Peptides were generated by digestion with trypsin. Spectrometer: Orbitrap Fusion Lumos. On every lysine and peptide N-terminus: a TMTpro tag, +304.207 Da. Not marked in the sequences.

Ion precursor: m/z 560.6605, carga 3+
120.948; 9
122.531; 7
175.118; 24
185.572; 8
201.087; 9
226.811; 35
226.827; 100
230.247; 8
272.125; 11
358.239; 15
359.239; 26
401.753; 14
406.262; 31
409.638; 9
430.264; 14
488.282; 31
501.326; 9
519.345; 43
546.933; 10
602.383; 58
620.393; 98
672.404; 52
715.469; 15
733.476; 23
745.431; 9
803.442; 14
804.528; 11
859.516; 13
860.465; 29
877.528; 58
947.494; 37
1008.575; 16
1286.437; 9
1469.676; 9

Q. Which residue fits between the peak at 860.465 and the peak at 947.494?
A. The observed gap, 87.029, agrees with the residue mass of serine (S), 87.032.

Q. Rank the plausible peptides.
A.
1. TLTLSGMLAEAIR - confident

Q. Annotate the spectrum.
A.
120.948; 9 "unknown"
122.531; 7 "unknown"
175.118; 24 "y1"
185.572; 8 "unknown"
201.087; 9 "internal-AE"
226.811; 35 "unknown"
226.827; 100 "unknown"
230.247; 8 "unknown"
272.125; 11 "internal-AEA"
358.239; 15 "unknown"
359.239; 26 "y3"
401.753; 14 "unknown"
406.262; 31 "b1"
409.638; 9 "unknown"
430.264; 14 "unknown"
488.282; 31 "y4"
501.326; 9 "unknown"
519.345; 43 "b2"
546.933; 10 "unknown"
602.383; 58 "b3-H2O"
620.393; 98 "b3"
672.404; 52 "y6"
715.469; 15 "b4-H2O"
733.476; 23 "b4"
745.431; 9 "unknown"
803.442; 14 "y7"
804.528; 11 "unknown"
859.516; 13 "b6-H2O"
860.465; 29 "y8"
877.528; 58 "b6"
947.494; 37 "y9"
1008.575; 16 "b7"
1286.437; 9 "unknown"
1469.676; 9 "unknown"

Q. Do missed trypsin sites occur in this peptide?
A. Missed cleavages: none.

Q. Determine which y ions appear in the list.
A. y1, y3, y4, y6, y7, y8 and y9.

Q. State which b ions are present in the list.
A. b1, b2, b3, b4, b6 and b7.

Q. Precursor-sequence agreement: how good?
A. Expected m/z 560.6610; deviation -0.9 ppm.